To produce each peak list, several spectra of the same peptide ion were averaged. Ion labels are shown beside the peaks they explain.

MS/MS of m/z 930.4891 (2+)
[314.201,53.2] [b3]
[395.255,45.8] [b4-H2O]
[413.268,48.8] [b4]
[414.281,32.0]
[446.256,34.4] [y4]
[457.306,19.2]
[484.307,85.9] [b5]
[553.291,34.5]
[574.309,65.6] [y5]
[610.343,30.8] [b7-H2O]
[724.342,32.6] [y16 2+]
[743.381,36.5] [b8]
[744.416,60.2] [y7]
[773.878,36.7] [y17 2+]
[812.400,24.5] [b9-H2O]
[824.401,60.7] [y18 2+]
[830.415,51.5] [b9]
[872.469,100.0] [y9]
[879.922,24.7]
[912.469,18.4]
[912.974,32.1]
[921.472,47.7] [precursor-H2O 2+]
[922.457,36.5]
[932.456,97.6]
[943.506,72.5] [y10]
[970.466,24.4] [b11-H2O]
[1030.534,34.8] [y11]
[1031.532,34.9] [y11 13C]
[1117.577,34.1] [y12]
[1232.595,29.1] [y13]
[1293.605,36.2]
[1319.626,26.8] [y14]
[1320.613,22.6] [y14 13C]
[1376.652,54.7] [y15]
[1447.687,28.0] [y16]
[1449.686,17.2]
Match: VLTVAGSDSSAGAGIQADIK (0.99)
Modifications: none; Monoisotopic mass: 1858.9636 Da; Stretches of unproven order: V1-L2, G12-A13, G14-I15, A17-K20

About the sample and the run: The sample under study is from Zea mays. Which fragmentation method? CID.